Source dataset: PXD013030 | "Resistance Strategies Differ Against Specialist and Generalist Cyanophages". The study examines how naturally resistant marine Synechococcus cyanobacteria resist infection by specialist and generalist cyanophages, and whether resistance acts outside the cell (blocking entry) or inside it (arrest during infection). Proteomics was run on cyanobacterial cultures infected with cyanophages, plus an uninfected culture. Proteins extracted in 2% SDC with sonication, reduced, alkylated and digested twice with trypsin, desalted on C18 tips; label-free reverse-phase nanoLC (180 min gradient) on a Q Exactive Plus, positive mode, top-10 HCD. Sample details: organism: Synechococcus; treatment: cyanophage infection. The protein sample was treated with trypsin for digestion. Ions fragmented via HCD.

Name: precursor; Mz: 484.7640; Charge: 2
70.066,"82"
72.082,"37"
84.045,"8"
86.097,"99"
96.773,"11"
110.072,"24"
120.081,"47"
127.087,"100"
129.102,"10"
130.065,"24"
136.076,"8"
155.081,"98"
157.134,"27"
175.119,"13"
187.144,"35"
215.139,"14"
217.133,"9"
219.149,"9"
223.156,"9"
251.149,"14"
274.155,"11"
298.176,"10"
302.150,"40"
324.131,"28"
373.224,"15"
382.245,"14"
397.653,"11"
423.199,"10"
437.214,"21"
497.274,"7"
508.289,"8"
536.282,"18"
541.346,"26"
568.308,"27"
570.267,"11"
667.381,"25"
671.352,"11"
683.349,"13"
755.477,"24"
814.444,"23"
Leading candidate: GPFVADHLL
Reliability: 0.99
Calculated mass: 967.5127 Da
Precursor error: +0.8 ppm
Backbone bonds with an ion: 5 of 8
Peptide ends: one end was not made by the enzyme
Stretches of unproven order: G1-P2, H7-L9
What each peak is: 382.245 y3, 497.274 y4, 568.308 y5, 667.381 y6, 814.444 y7, 155.081 b2, 302.150 b3, 127.087 a2, 274.155 a3, 223.156 internal-HL-CO, 251.149 internal-HL, 324.131 internal-ADH, 423.199 internal-VADH, 437.214 internal-ADHL, 70.066 imm P, 72.082 imm V, 86.097 imm L/I, 110.072 imm H, 120.081 imm F